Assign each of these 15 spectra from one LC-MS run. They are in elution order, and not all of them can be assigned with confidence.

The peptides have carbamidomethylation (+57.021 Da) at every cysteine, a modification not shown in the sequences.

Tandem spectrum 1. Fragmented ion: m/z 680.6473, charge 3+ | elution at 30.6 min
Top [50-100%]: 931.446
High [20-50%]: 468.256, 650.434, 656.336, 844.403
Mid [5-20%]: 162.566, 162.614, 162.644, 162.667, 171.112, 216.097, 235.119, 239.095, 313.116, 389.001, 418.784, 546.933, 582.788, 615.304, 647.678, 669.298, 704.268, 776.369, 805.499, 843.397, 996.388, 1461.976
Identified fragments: b2 171.112 | internal SQ 216.097 | internal PH 235.119 | y4 468.256 | b6 615.304 | y6 656.336 | y8 844.403 | y9 931.446 | b9 996.388
Top hit: AVSQQTS(ph)VDISSTTSPHSK 0.50 / AVS(ph)QQTSVDISSTTSPHSK 0.25 / AVSQQT(ph)SVDISSTTSPHSK 0.15
Same sequence; the site is what is uncertain.
Protein: TP53-binding protein 1 (LOC113106272, A0A6P6PSL3)

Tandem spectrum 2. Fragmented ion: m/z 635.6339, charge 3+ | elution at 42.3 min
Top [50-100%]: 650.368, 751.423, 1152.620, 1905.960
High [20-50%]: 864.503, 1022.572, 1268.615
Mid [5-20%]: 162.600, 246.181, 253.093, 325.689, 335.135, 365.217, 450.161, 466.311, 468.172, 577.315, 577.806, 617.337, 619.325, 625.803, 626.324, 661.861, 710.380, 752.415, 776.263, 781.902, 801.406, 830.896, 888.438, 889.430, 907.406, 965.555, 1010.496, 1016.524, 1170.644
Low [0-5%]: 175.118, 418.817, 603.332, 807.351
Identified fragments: y1 175.118 | y5 2+ 325.689 | y12-H3PO4 2+ 617.337 | y5 650.368 | y6 751.423 | y7 864.503 | y8 965.555 | y9 1022.572
Top hit: QASTDAGT(ph)AGTLTPQHIR 0.35 / QAS(ph)TDAGTAGTLTPQHIR 0.30 / QAST(ph)DAGTAGTLTPQHIR 0.20
Same sequence; the site is what is uncertain.
Protein: Transcriptional coactivator YAP1-like isoform X1 (LOC113118470, A0A6P6RDI0)

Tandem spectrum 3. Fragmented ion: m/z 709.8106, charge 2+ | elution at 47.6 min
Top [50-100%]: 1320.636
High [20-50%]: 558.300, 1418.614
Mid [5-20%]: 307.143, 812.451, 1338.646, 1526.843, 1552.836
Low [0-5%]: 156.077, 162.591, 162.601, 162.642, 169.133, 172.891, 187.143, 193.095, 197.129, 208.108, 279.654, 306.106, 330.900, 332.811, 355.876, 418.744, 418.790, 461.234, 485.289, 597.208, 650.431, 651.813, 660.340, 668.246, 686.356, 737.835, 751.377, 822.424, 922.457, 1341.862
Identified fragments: y2 307.143 | b5 597.208 | b6 668.246 | y7 822.424
Top hit: RASS(ph)DAPSFLCK 0.45 / RAS(ph)SDAPSFLCK 0.45
Same sequence; the site is what is uncertain.
Protein: guanylate cyclase (LOC113114696, A0A6P6QW51)

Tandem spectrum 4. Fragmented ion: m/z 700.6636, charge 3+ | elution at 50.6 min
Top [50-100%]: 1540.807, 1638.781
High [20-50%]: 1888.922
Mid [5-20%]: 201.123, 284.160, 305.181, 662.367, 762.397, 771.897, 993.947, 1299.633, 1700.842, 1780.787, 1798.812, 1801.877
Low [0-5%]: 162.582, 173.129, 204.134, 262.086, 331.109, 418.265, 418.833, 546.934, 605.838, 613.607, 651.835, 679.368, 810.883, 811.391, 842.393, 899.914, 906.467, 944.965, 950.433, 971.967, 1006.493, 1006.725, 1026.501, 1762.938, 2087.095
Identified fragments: a2 173.129 | b2 201.123 | y2 204.134 | internal TC 262.086 | b3-H2O 284.160 | y3 305.181 | y4 418.265 | y15-H2O 2+ 810.883 | y16 2+ 899.914 | y18-H3PO4 2+ 944.965 | y17 2+ 950.433 | y18 2+ 993.947 | y15-H3PO4 1540.807 | y15 1638.781 | y16-H3PO4 1700.842 | y16-H2O 1780.787 | y16 1798.812 | y17-H3PO4 1801.877 | y18-H3PO4 1888.922
Top hit: ISTCPSSVNNRGS(ph)LEITGK 0.45 / ISTCPSS(ph)VNNRGSLEITGK 0.25 / ISTCPS(ph)SVNNRGSLEITGK 0.20
Same sequence; the site is what is uncertain.

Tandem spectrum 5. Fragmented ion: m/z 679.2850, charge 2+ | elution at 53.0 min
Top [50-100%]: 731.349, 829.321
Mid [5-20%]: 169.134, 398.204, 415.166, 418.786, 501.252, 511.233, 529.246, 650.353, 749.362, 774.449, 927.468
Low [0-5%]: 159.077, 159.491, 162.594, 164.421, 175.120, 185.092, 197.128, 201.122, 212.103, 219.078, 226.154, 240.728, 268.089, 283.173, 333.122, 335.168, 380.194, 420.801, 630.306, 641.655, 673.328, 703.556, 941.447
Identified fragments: internal SA 159.077 | internal PV-CO 169.134 | y1 175.120 | internal PS 185.092 | internal PV 197.128 | internal GGP 212.103 | b2 219.078 | b4 333.122 | y7 2+ 415.166 | b6-H2O 511.233 | b6 529.246 | prec-H3PO4 2+ 630.306 | y7-H3PO4 731.349 | y7 829.321 | y9-H3PO4 927.468
Top hit: MSGGPVPSAS(ph)MTR 0.40 / MSGGPVPS(ph)ASMTR 0.30 / MSGGPVPSASMT(ph)R 0.20
Same sequence; the site is what is uncertain.

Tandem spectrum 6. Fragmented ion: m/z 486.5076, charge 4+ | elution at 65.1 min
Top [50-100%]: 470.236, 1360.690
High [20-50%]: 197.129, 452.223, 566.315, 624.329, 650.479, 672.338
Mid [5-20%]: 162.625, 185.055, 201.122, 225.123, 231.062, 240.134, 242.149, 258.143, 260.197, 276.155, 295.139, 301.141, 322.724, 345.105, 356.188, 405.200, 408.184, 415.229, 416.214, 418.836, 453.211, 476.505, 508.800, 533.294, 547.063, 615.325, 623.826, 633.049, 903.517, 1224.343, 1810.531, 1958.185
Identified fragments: b2-NH3 225.123 | internal DD 231.062 | b2 242.149 | y2-H2O 258.143 | y2 276.155 | internal NDD 345.105 | b3 356.188 | y3 405.200 | b4-H2O 452.223 | b4-NH3 453.211 | b4 470.236 | y8 2+ 508.800 | y4 533.294 | y9 2+ 566.315 | y10-NH3 2+ 615.325 | y10 2+ 623.826 | y11-NH3 2+ 672.338 | y7 903.517 | y11 1360.690
Top hit: QLNNLNDDLEKIKEEK 0.99
Theoretical neutral mass: 1942.0007 Da; Precursor error: +0.3 ppm; Share of listed intensity explained: 59%; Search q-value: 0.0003; Protein: Leucine-rich repeat-containing protein DDB_G0290503 (LOC113044981, A0A6P6JM75)

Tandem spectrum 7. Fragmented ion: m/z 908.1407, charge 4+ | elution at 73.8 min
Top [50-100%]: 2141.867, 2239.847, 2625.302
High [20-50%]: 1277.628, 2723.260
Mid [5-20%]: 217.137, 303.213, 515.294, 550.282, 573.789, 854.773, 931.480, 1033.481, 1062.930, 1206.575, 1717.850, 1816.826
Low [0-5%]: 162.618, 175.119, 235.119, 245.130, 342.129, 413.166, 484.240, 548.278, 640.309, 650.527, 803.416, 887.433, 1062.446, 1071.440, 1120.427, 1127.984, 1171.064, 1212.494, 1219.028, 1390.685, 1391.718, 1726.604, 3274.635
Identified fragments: y1 175.119 | a2 217.137 | internal PH 235.119 | b2 245.130 | y2 303.213 | internal PED 342.129 | internal PEDA 413.166 | y4 515.294 | b5 550.282 | b8 803.416 | b9 931.480 | y19-H3PO4 2+ 1071.440 | y19 2+ 1120.427 | y20-H3PO4 2+ 1127.984 | b11 1206.575 | y21 2+ 1212.494 | b12 1277.628 | b13 1390.685 | y19-H3PO4 2141.867 | y19 2239.847
Top hit: MLPHAPGVQM(ox)QAIPEDAVQEDS(ph)GDEEEDPDKR 0.90
Theoretical neutral mass: 3628.5335 Da; Precursor error: +0.1 ppm; Share of listed intensity explained: 55%; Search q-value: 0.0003; Protein: Histone deacetylase 1 (hdac1, A0A6P6NVU5)

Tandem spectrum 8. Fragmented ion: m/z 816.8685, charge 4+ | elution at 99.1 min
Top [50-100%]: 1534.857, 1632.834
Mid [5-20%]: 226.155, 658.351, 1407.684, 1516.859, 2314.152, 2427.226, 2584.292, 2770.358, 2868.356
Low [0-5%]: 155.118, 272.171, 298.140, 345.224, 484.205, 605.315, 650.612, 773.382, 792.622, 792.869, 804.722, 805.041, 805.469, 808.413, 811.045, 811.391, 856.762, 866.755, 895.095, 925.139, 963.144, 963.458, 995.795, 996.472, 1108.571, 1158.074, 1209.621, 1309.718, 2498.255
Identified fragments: y2 272.171 | b3-H3PO4 298.140 | b5-H3PO4 484.205 | y11 2+ 605.315 | y21 3+ 804.722 | y7 805.469 | y24 3+ 895.095 | y10 1108.571 | y11 1209.621 | y21-H3PO4 2314.152 | y22-H3PO4 2427.226 | y23-H3PO4 2498.255
Top hit: S(ph)IDGESALGDTLDRLS(ph)QHTSSEPVHSLPR 0.55 / S(ph)IDGESALGDT(ph)LDRLSQHTSSEPVHSLPR 0.20 / S(ph)IDGES(ph)ALGDTLDRLSQHTSSEPVHSLPR 0.10 / another sequence or form 0.15
Same sequence; the site is what is uncertain.

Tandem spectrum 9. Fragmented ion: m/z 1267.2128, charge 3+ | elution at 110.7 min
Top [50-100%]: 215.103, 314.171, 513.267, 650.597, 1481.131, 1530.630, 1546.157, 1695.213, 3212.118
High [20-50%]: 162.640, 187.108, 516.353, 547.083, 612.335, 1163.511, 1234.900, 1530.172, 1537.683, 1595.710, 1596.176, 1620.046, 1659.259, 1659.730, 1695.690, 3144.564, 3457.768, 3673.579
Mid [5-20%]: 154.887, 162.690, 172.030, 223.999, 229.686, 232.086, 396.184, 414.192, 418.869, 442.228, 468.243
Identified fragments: a2 187.108 | b2 215.103 | b3 314.171 | b5 442.228 | b6 513.267 | y4 516.353 | b7 612.335 | y24-H3PO4 2+ 1481.131
Top hit: DVVAGAVEPTDEECEWQS(ph)DREEEDLAEDLQKK 0.40 / DVVAGAVEPT(ph)DEECEWQSDREEEDLAEDLQKK 0.20 / another sequence or form 0.40
Same sequence; the site is what is uncertain.

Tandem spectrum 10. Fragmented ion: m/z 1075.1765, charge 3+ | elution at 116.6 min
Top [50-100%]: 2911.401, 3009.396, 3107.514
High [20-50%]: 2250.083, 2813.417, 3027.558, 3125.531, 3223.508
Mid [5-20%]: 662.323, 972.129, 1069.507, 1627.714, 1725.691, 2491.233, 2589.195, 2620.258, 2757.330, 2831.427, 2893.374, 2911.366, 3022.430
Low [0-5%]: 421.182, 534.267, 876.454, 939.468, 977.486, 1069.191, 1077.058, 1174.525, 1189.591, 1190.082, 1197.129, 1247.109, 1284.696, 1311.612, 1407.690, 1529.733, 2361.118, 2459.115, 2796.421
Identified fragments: internal PGHE 421.182 | internal PGHEL 534.267 | y6-H3PO4 662.323 | b8 876.454 | prec-NH3 3+ 1069.507 | y20 2+ 1174.525 | y14-H3PO4 1627.714 | y14 1725.691 | y20-H3PO4 2250.083 | y22-H3PO4 2491.233 | y22 2589.195 | y23-H3PO4 2620.258 | y24-H3PO4 2757.330 | y26-H3PO4 2911.401 | y26 3009.396 | prec 3223.508
Top hit: LTPGHELQPLALIDARPCSRAS(ph)SLMS(ph)SR 0.15 / LTPGHELQPLALIDARPCSRAS(ph)SLMSS(ph)R 0.15 / LTPGHELQPLALIDARPCSRAS(ph)S(ph)LMSSR 0.15 / LTPGHELQPLALIDARPCS(ph)RASSLMS(ph)SR 0.10 / another sequence or form 0.45
Same sequence; the site is what is uncertain.

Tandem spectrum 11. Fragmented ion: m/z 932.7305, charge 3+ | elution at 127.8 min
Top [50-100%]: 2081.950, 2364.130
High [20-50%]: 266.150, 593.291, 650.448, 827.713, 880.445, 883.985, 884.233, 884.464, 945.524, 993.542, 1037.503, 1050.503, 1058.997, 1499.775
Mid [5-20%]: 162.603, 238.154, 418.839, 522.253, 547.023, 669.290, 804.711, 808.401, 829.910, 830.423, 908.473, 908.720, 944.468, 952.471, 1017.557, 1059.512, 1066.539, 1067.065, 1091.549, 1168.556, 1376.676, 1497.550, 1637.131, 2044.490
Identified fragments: y5 593.291 | y14 2+ 829.910 | y15 2+ 880.445 | y8 944.468 | y17 2+ 952.471 | y20-H3PO4 2+ 1058.997 | y9 1091.549
Top hit: MSS(ph)PVS(ph)SGGSTPSVHFFHTLPDFSK 0.30 / MSS(ph)PVSS(ph)GGSTPSVHFFHTLPDFSK 0.30 / MS(ph)SPVS(ph)SGGSTPSVHFFHTLPDFSK 0.10 / MS(ph)SPVSS(ph)GGSTPSVHFFHTLPDFSK 0.10 / another sequence or form 0.20
Same sequence; the site is what is uncertain.

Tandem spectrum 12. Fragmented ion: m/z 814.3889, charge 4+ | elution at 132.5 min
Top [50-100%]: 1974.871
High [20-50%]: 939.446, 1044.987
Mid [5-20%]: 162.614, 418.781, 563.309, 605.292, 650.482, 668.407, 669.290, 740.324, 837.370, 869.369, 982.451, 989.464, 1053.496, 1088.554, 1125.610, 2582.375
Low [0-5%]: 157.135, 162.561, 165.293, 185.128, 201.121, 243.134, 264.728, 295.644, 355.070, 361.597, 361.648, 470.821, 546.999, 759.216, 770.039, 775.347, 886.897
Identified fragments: b2 201.121 | y5-CH4SO 605.292 | y5 669.290 | y6 740.324 | b14-NH3 2+ 837.370 | y7 869.369 | b15-NH3 2+ 886.897 | b17-H3PO4 2+ 939.446 | y8 982.451 | b18 2+ 1044.987 | y9 1053.496
Top hit: VTQRELSNEHVTES(ph)VADLLALEAPM(ox)DYK 0.45 / VTQRELS(ph)NEHVTESVADLLALEAPM(ox)DYK 0.25 / VTQRELSNEHVT(ph)ESVADLLALEAPM(ox)DYK 0.20 / another sequence or form 0.10
Same sequence; the site is what is uncertain.
Protein: Transporter (LOC113093910, A0A6P6P2N5)

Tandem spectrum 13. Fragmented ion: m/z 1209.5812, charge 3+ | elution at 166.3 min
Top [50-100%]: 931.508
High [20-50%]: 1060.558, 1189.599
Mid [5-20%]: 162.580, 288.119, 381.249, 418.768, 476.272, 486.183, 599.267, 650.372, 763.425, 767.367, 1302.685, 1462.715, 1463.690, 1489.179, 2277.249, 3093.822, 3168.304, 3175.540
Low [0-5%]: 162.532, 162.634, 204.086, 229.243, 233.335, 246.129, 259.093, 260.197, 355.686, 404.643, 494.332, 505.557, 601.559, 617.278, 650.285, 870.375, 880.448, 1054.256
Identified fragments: internal EE 259.093 | y2 260.197 | b3 288.119 | internal PAIV 381.249 | y4 476.272 | b5-H2O 486.183 | internal PAIVI 494.332 | b6-H2O 599.267 | b6 617.278 | y7 763.425 | b8-H2O 767.367 | b9-H2O 880.448 | y9 931.508 | y10 1060.558 | y11 1189.599 | y12 1302.685 | y13 1462.715
Top hit: SAEESIPAIVILESTS(ph)TNELCLEEPASTVTDLK 0.25 / SAEESIPAIVILES(ph)TSTNELCLEEPASTVTDLK 0.25 / SAEESIPAIVILESTST(ph)NELCLEEPASTVTDLK 0.15 / SAEESIPAIVILEST(ph)STNELCLEEPASTVTDLK 0.15 / another sequence or form 0.20
Same sequence; the site is what is uncertain.

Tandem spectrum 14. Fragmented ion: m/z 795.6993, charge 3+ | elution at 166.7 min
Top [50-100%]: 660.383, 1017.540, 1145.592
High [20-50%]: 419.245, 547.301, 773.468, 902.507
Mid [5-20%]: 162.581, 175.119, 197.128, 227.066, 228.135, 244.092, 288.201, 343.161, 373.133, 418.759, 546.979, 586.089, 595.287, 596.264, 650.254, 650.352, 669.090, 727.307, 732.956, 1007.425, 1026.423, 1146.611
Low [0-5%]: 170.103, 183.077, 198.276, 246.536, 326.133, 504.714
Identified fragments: y1 175.119 | internal VQ 228.135 | internal EN 244.092 | y2 288.201 | internal VQD 343.161 | internal QDE 373.133 | y3 419.245 | y4 547.301 | b5-H2O 595.287 | b5-NH3 596.264 | y5 660.383 | b6-NH3 727.307 | y6 773.468 | y7 902.507 | y8 1017.540 | y9 1145.592
Top hit: QIENQMS(ph)TEVQDELLQMLR 0.60 / QIENQMST(ph)EVQDELLQMLR 0.40
Same sequence; the site is what is uncertain.

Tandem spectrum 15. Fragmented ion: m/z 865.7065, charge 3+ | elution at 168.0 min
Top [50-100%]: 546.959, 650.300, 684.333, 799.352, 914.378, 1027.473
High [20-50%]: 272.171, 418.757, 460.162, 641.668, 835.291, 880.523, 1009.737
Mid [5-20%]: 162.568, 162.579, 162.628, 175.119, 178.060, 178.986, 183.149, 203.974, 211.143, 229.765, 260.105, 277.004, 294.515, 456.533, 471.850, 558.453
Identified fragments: y1 175.119 | internal PL-CO 183.149 | internal PL 211.143 | b3 260.105 | y2 272.171 | y6 684.333 | y7 799.352 | b8-H2O 835.291 | y8 914.378 | y9 1027.473
Top hit: MGASS(ph)PLENPLT(ph)PLLDDGPEEPR 0.65 / MGAS(ph)SPLENPLT(ph)PLLDDGPEEPR 0.15 / MGAS(ph)S(ph)PLENPLTPLLDDGPEEPR 0.10
Same sequence; the site is what is uncertain.
Protein: Protein FAM171A2 (fam171a2b, A0A6P6P014)

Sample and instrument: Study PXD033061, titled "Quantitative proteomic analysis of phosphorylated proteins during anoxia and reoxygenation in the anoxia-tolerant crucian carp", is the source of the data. Sampled organism(s): Carassius carassius. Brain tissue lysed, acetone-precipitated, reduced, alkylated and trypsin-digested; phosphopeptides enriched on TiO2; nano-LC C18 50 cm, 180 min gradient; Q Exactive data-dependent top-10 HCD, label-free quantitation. Sample conditions: material: brain; extract: phosphopeptides (TiO2 enrichment). Digestion protease: trypsin. Acquisition instrument: Q Exactive.